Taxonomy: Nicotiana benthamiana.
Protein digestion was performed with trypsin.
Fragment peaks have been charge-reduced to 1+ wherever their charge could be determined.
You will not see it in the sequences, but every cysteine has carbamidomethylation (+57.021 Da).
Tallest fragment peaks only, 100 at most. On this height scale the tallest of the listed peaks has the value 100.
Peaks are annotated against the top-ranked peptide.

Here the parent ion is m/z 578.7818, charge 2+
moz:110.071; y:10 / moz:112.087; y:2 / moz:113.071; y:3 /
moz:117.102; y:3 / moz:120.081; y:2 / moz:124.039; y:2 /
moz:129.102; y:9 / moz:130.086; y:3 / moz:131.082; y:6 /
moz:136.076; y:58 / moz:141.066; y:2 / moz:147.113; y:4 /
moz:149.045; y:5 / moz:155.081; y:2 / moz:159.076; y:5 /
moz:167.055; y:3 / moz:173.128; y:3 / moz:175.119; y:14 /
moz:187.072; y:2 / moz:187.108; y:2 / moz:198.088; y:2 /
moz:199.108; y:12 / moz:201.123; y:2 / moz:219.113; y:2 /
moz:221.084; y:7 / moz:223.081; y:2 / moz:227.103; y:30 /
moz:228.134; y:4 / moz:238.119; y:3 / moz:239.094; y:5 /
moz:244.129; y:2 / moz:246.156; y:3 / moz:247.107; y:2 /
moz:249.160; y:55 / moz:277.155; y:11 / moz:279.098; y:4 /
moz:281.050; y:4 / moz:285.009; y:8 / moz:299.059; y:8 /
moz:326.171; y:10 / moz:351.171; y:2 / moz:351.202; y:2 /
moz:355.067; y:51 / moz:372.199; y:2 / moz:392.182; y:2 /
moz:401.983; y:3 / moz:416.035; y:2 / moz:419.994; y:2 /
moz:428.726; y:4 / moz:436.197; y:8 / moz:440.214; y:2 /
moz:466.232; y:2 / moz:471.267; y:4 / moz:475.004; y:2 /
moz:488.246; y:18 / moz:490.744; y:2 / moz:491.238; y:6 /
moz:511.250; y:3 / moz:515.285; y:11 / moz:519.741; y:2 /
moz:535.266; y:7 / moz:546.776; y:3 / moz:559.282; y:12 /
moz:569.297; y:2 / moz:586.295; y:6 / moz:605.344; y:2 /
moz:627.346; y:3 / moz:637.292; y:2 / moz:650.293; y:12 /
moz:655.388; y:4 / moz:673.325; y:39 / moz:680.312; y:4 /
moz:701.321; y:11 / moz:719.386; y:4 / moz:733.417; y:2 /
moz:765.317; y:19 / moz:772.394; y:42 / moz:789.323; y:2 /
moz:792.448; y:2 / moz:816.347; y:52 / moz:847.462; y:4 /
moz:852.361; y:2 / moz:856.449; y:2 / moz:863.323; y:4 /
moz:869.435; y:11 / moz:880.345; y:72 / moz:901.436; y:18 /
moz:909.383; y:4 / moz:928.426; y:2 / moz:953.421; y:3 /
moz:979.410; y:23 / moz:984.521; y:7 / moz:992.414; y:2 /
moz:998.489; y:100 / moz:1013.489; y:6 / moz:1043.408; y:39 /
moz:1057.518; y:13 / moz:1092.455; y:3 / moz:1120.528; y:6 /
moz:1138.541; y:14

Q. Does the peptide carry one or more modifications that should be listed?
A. Modifications to report: none.

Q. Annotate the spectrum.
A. 175.119 [y1 +R], 488.246 [y4 +PSE], 559.282 [y5 +A], 673.325 [y6 +N], 772.394 [y7 +V], 901.436 [y8 +E], 998.489 [y9 +P], 159.076 [b2 +GT], 490.744 [y9-H2O++], 491.238 [y9-NH3++], 141.066 [b2-H2O], 238.119 [b3-H2O], 466.232 [b5-H2O], 131.082 [a2], 228.134 [a3], 326.171 [PEV internal], 440.214 [PEVN internal], 511.250 [PEVNA internal], 112.087 [Imm-R-NH3]

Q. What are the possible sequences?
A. GTPEVNAPSER
Estimated probability: 99%

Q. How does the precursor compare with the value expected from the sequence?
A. The calculated m/z is 578.7833, so the error is -2.6 ppm.

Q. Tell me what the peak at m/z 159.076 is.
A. The ion at m/z 159.076 is b2, corresponding to the first 2 residues (GT), charge 1+.

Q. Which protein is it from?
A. Uncharacterized protein LOC104232248 isoform X1 (LOC104232248, A0A1U7WUV6, Nicotiana sylvestris), residues 1467 to 1477 (shared; other genes: 1).